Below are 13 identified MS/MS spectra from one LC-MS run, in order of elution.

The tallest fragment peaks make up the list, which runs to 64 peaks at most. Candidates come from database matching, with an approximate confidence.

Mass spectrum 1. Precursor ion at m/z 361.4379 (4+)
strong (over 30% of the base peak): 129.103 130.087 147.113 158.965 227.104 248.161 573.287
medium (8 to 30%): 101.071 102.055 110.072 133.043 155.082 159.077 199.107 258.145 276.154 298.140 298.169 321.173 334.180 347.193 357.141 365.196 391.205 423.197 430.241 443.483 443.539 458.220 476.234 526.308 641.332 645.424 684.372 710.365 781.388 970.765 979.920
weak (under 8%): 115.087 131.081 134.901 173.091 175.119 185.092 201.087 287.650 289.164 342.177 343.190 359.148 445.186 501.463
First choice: RKPSGDASAPEAEK
Conf.: 0.99
Monoisotopic mass: 1441.7161 Da
Error: +4.4 ppm
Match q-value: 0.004
Observed mass: 1441.722 Da
Order taken from the database: R1-G5, A7-A9
Peak assignments: 147.113 is y1+, 276.154 is y2+, 347.193 is y3+, 476.234 is y4+, 573.287 is y5+, 526.308 is b5+, 641.332 is b6+, 321.173 is b6++, 129.103 is y1-H2O+, 130.087 is y1-NH3+, 258.145 is y2-H2O+, 458.220 is y4-H2O+, 781.388 is b8-H2O+, 391.205 is b8-H2O++, 298.140 is int. APE, 357.141 is int. PSGD, 102.055 is immonium E

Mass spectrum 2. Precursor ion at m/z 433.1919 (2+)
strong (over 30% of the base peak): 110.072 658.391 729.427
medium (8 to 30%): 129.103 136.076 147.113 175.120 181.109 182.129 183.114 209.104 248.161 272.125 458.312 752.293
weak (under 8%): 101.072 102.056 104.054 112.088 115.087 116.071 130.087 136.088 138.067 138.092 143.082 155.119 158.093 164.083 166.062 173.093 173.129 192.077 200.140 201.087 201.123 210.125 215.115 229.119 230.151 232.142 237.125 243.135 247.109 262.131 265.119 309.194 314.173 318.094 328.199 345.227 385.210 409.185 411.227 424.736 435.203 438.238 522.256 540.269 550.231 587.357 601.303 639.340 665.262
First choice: LSDDMER
Conf.: 0.90
Monoisotopic mass: 864.3647 Da
Error: +5.2 ppm
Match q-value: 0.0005
Observed mass: 864.369 Da
Order taken from the database: M5-E6
Peak assignments: 175.120 is y1+, 435.203 is y3+, 550.231 is y4+, 665.262 is y5+, 752.293 is y6+, 201.123 is b2+, 158.093 is y1-NH3+, 183.114 is b2-H2O+, 173.129 is a2+, 102.056 is immonium E, 104.054 is immonium M, 112.088 is immonium R-NH3
Likely co-fragmented peptide: HAAEILGR, charge 2, m/z 433.75; its peaks: 209.104 is b2+, 232.142 is y2+, 345.227 is y3+, 409.185 is b4+, 458.312 is y4+, 587.357 is y5+, 658.391 is y6+, 729.427 is y7+

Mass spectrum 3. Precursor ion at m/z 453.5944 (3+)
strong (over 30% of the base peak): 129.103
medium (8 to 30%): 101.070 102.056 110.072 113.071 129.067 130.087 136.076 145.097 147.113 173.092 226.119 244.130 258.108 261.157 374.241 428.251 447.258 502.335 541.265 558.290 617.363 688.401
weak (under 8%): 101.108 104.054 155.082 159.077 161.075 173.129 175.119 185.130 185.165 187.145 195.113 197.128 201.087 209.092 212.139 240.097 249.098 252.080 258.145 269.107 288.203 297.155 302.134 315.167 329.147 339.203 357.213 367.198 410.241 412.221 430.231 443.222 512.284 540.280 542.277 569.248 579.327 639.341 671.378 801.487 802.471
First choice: KTAEQIADKLNK
Conf.: 0.99
Monoisotopic mass: 1357.7565 Da
Error: +3.6 ppm
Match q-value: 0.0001
Observed mass: 1357.761 Da
Order taken from the database: K1-E4
Peak assignments: 147.113 is y1+, 261.157 is y2+, 374.241 is y3+, 502.335 is y4+, 617.363 is y5+, 688.401 is y6+, 801.487 is y7+, 430.231 is b4+, 558.290 is b5+, 671.378 is b6+, 129.103 is y1-H2O+, 130.087 is y1-NH3+, 244.130 is y2-NH3+, 357.213 is y3-NH3+, 212.139 is b2-H2O+, 412.221 is b4-H2O+, 540.280 is b5-H2O+, 541.265 is b5-NH3+, 101.108 is a1+, 302.134 is int. TAE, 315.167 is int. ADK, 329.147 is int. AEQ, 428.251 is int. IADK, 101.070 is immonium Q, 102.056 is immonium E

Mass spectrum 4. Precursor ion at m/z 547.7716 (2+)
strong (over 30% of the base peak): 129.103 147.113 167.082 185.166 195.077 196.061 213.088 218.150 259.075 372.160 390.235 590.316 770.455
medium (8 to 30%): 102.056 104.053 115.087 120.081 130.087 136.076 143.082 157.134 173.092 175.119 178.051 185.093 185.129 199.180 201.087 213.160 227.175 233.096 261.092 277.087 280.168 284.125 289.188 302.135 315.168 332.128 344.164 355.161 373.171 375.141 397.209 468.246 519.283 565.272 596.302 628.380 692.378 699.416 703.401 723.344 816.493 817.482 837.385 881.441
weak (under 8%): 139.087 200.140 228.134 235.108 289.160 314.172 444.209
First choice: MEAAGVTM[+15.9949]IR
Conf.: 0.90
Monoisotopic mass: 1093.5260 Da
Error: +2.4 ppm
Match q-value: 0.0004
Observed mass: 1093.529 Da
Order taken from the database: M1-E2, G5-I9
Peak assignments: 175.119 is y1+, 692.378 is y6+, 261.092 is b2+, 332.128 is b3+, 628.380 is y6-CH4SO+, 699.416 is y7-CH4SO+, 770.455 is y8-CH4SO+, 233.096 is a2+, 102.056 is immonium E, 104.053 is immonium M
Likely co-fragmented peptide: EM[+15.9949]LLAETAAK, charge 2, m/z 546.79; its peaks: 147.113 is y1+, 218.150 is y2+, 277.087 is b2+, 289.188 is y3+, 390.235 is y4+, 590.316 is y6+, 703.401 is y7+

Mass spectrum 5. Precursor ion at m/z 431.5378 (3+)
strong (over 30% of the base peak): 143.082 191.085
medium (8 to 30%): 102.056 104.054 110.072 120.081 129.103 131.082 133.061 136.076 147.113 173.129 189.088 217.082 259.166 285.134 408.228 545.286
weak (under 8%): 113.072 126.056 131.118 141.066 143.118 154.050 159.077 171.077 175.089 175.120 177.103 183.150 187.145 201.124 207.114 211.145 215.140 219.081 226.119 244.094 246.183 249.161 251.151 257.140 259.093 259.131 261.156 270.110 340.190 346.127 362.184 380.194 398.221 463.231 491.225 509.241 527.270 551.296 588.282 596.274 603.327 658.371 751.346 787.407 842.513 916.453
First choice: SMASEEIHFNK
Conf.: 0.99
Monoisotopic mass: 1291.5867 Da
Error: +3.8 ppm
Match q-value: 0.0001
Observed mass: 1291.592 Da
Order taken from the database: S1-M2, A3-S4
Peak assignments: 147.113 is y1+, 261.156 is y2+, 131.082 is y2++, 408.228 is y3+, 545.286 is y4+, 658.371 is y5+, 787.407 is y6+, 916.453 is y7+, 219.081 is b2+, 129.103 is y1-H2O+, 191.085 is a2+, 346.127 is int. SEE, 362.184 is int. EIH-H2O, 380.194 is int. EIH, 398.221 is int. IHF, 509.241 is int. EEIH, 102.056 is immonium E, 104.054 is immonium M, 110.072 is immonium H, 120.081 is immonium F

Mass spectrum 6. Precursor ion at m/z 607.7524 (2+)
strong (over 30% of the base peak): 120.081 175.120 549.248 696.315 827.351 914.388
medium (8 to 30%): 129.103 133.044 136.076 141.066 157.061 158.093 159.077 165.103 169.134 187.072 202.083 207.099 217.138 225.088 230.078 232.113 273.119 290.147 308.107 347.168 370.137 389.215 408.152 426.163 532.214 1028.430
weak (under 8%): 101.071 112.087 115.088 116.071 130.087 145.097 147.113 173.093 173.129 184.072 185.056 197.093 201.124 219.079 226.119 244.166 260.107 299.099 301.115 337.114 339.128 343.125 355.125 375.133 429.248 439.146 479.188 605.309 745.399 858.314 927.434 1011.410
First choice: ADNSMFC[+57.0215]VDR
Conf.: 0.99
Monoisotopic mass: 1213.4856 Da
Error: +3.8 ppm
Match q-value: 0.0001
Observed mass: 1213.490 Da
Order taken from the database: A1-D2
Peak assignments: 175.120 is y1+, 290.147 is y2+, 389.215 is y3+, 549.248 is y4+, 696.315 is y5+, 827.351 is y6+, 914.388 is y7+, 1028.430 is y8+, 187.072 is b2+, 301.115 is b3+, 158.093 is y1-NH3+, 532.214 is y4-NH3+, 1011.410 is y8-NH3+, 370.137 is b4-H2O+, 159.077 is a2+, 273.119 is a3+, 184.072 is int. NS-H2O, 202.083 is int. NS, 219.079 is int. SM, 230.078 is int. DN, 232.113 is int. C[+57.0215]V-CO, 260.107 is int. C[+57.0215]V, 308.107 is int. FC[+57.0215], 375.133 is int. C[+57.0215]VD, 439.146 is int. MFC[+57.0215], 112.087 is immonium R-NH3, 120.081 is immonium F, 133.044 is immonium C(cam)

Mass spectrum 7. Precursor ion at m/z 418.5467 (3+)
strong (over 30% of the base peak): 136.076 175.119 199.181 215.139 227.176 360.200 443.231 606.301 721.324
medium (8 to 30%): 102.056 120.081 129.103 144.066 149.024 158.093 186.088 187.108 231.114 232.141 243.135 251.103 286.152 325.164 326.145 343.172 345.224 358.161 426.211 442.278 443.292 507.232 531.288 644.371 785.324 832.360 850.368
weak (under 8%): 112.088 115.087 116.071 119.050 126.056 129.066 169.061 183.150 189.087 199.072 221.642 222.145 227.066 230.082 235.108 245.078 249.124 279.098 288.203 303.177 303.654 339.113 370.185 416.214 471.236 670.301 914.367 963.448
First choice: LILEDYM[+15.9949]GQR
Conf.: 0.99
Monoisotopic mass: 1252.6122 Da
Error: +4.9 ppm
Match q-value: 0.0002
Observed mass: 1252.618 Da
Order taken from the database: none
Peak assignments: 175.119 is y1+, 303.177 is y2+, 360.200 is y3+, 507.232 is y4+, 670.301 is y5+, 785.324 is y6+, 914.367 is y7+, 227.176 is b2+, 158.093 is y1-NH3+, 286.152 is y2-NH3+, 343.172 is y3-NH3+, 606.301 is y5-CH4SO+, 721.324 is y6-CH4SO+, 850.368 is y7-CH4SO+, 963.448 is y8-CH4SO+, 199.181 is a2+, 186.088 is int. GQ, 215.139 is int. LE-CO, 227.066 is int. ED-H2O, 243.135 is int. LE, 245.078 is int. ED, 251.103 is int. DY-CO, 279.098 is int. DY, 358.161 is int. LED, 102.056 is immonium E, 112.088 is immonium R-NH3, 136.076 is immonium Y

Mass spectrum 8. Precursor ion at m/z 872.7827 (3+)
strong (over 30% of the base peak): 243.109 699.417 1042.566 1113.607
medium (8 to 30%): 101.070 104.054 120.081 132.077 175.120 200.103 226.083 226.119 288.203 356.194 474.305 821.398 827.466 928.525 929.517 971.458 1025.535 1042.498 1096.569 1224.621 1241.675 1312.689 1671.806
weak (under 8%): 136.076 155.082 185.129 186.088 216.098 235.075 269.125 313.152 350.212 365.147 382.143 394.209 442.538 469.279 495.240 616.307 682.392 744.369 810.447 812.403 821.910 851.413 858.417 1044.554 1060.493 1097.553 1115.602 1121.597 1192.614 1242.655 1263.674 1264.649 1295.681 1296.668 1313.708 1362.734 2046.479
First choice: NQILM[+15.9949]QSGTAMLAQANTQPQSVIR
Conf.: 0.99
Monoisotopic mass: 2615.3160 Da
Error: +3.9 ppm
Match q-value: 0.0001
Observed mass: 2615.326 Da
Order taken from the database: N1-Q2, S7-L12, P19-Q20, S21-V22
Peak assignments: 175.120 is y1+, 288.203 is y2+, 474.305 is y4+, 699.417 is y6+, 350.212 is y6++, 827.466 is y7+, 928.525 is y8+, 1042.566 is y9+, 1113.607 is y10+, 1241.675 is y11+, 1312.689 is y12+, 243.109 is b2+, 356.194 is b3+, 469.279 is b4+, 616.307 is b5+, 744.369 is b6+, 682.392 is y6-NH3+, 810.447 is y7-NH3+, 1025.535 is y9-NH3+, 1096.569 is y10-NH3+, 1224.621 is y11-NH3+, 1295.681 is y12-NH3+, 1242.655 is y23-H2O++, 226.083 is b2-NH3+, 971.458 is b9-H2O+, 1042.498 is b10-H2O+, 1671.806 is b16-NH3+, 185.129 is int. LA, 186.088 is int. AN, 200.103 is int. AQ, 216.098 is int. QS, 226.119 is int. QP, 313.152 is int. PQS, 101.070 is immonium Q, 104.054 is immonium M

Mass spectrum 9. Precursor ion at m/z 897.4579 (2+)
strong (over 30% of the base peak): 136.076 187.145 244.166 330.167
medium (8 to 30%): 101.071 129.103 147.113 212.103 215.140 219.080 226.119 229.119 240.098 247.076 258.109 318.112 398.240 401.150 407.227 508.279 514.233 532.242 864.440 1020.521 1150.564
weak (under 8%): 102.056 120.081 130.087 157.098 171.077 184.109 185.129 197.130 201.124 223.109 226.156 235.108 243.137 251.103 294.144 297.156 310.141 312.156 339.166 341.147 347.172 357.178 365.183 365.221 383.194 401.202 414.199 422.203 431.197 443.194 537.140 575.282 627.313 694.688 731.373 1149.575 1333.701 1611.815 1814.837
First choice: TIDMALEGVEQVTYPK
Conf.: 0.99
Monoisotopic mass: 1792.8917 Da
Error: +5.3 ppm
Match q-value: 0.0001
Observed mass: 1792.901 Da
Order taken from the database: T1-I2, G8-V9, E10-V12
Peak assignments: 147.113 is y1+, 244.166 is y2+, 407.227 is y3+, 508.279 is y4+, 864.440 is y7+, 1020.521 is y9+, 1149.575 is y10+, 575.282 is y10++, 1333.701 is y12+, 215.140 is b2+, 330.167 is b3+, 532.242 is b5+, 129.103 is y1-H2O+, 130.087 is y1-NH3+, 226.156 is y2-H2O+, 197.130 is b2-H2O+, 312.156 is b3-H2O+, 443.194 is b4-H2O+, 514.233 is b5-H2O+, 627.313 is b6-H2O+, 187.145 is a2+, 157.098 is int. GV, 185.129 is int. AL, 201.124 is int. VT, 219.080 is int. DM-CO, 229.119 is int. ID, 240.098 is int. EQ-H2O, 247.076 is int. DM, 258.109 is int. EQ, 318.112 is int. DMA, 339.166 is int. VEQ-H2O, 357.178 is int. VEQ, 414.199 is int. GVEQ, 431.197 is int. IDMA, 101.071 is immonium Q, 102.056 is immonium E, 136.076 is immonium Y

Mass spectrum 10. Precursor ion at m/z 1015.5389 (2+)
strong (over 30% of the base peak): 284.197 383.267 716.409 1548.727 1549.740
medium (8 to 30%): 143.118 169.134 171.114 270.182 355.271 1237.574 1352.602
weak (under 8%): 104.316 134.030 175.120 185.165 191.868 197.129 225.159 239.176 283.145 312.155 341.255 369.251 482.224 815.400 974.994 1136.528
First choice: GLIVVPVDTSSMDAITNAAR
Conf.: 0.90
Monoisotopic mass: 2029.0514 Da
Error: +5.8 ppm
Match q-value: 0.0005
Observed mass: 2029.063 Da
Order taken from the database: G1-L2, P6-V7, S10-D13, A14-A19
Peak assignments: 175.120 is y1+, 716.409 is y7+, 1136.528 is y11+, 1237.574 is y12+, 1352.602 is y13+, 1548.727 is y15+, 171.114 is b2+, 284.197 is b3+, 383.267 is b4+, 815.400 is y16-H2O++, 143.118 is a2+, 355.271 is a4+, 169.134 is int. VP-CO, 197.129 is int. VP, 312.155 is int. PVD, 1549.740 is y15+ isotope

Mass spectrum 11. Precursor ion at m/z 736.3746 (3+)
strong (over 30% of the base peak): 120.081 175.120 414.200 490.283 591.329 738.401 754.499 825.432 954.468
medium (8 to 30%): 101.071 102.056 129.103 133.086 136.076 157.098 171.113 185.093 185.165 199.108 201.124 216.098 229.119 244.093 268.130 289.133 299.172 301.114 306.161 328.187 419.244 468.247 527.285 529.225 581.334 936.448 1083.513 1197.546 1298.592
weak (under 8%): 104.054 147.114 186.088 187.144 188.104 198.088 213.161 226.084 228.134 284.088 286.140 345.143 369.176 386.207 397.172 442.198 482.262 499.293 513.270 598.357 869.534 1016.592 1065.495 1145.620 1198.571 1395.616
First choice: LGQDLVVSPTNEESFTALMR
Conf.: 0.99
Monoisotopic mass: 2206.0940 Da
Error: +3.6 ppm
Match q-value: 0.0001
Observed mass: 2206.102 Da
Order taken from the database: L1-G2, V6-P9
Peak assignments: 175.120 is y1+, 306.161 is y2+, 419.244 is y3+, 490.283 is y4+, 591.329 is y5+, 738.401 is y6+, 825.432 is y7+, 954.468 is y8+, 1083.513 is y9+, 1197.546 is y10+, 1298.592 is y11+, 171.113 is b2+, 299.172 is b3+, 414.200 is b4+, 527.285 is b5+, 289.133 is y2-NH3+, 1065.495 is y9-H2O+, 397.172 is b4-NH3+, 386.207 is a4+, 499.293 is a5+, 157.098 is int. SP-CO, 185.093 is int. SP, 185.165 is int. LV-CO, 186.088 is int. GQ, 188.104 is int. TN-CO, 198.088 is int. TN-H2O, 199.108 is int. PT, 201.124 is int. DL-CO, 213.161 is int. LV, 216.098 is int. TN, 229.119 is int. DL, 244.093 is int. QD, 268.130 is int. SPT-H2O, 286.140 is int. SPT, 301.114 is int. GQD, 328.187 is int. DLV, 345.143 is int. TNE, 442.198 is int. PTNE, 101.071 is immonium Q, 102.056 is immonium E, 104.054 is immonium M, 120.081 is immonium F

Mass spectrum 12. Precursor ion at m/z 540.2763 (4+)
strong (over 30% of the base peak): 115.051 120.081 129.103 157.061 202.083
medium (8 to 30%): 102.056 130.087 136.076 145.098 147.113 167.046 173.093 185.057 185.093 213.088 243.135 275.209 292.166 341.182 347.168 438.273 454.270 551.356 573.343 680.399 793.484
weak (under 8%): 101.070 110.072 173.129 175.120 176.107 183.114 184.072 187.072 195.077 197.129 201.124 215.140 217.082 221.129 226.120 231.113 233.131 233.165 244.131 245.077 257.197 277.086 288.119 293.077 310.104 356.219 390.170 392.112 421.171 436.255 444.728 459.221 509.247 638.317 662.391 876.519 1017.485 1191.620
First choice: SNPDKLFTADEM[+15.9949]IEIYKK
Conf.: 0.90
Monoisotopic mass: 2157.0664 Da
Error: +4.5 ppm
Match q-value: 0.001
Observed mass: 2157.076 Da
Order taken from the database: S1-N2, P3-M12
Peak assignments: 147.113 is y1+, 275.209 is y2+, 438.273 is y3+, 551.356 is y4+, 680.399 is y5+, 793.484 is y6+, 202.083 is b2+, 129.103 is y1-H2O+, 130.087 is y1-NH3+, 257.197 is y2-H2O+, 662.391 is y5-H2O+, 876.519 is y7-CH4SO+, 184.072 is b2-H2O+, 185.057 is b2-NH3+, 638.317 is b6-NH3+, 288.119 is int. TAD, 341.182 is int. PDK, 356.219 is int. IEI, 390.170 is int. EM[+15.9949]I, 392.112 is int. DEM[+15.9949], 454.270 is int. PDKL, 102.056 is immonium E, 120.081 is immonium F, 136.076 is immonium Y

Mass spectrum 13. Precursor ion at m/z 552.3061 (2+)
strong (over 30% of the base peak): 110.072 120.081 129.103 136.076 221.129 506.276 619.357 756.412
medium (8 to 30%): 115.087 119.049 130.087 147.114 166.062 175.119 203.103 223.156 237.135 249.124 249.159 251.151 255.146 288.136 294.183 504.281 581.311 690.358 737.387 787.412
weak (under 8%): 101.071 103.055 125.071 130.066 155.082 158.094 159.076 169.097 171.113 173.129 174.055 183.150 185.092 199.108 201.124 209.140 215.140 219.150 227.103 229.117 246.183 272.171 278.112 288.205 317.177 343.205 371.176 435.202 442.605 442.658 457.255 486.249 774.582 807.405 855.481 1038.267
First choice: TFVHISFPR
Conf.: 0.99
Monoisotopic mass: 1102.5924 Da
Error: +4.8 ppm
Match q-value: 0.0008
Observed mass: 1102.598 Da
Order taken from the database: T1-F2, S6-F7
Peak assignments: 175.119 is y1+, 272.171 is y2+, 506.276 is y4+, 619.357 is y5+, 756.412 is y6+, 855.481 is y7+, 249.124 is b2+, 158.094 is y1-NH3+, 255.146 is y2-NH3+, 221.129 is a2+, 173.129 is int. IS-CO, 201.124 is int. IS, 209.140 is int. VH-CO, 223.156 is int. HI-CO, 237.135 is int. VH, 251.151 is int. HI, 110.072 is immonium H, 120.081 is immonium F

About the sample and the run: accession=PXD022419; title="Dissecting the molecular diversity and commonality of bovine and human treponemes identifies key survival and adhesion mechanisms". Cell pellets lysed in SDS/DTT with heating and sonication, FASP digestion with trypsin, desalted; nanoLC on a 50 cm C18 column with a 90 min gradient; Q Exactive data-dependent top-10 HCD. Proteins were digested with trypsin. Acquisition instrument: Q Exactive.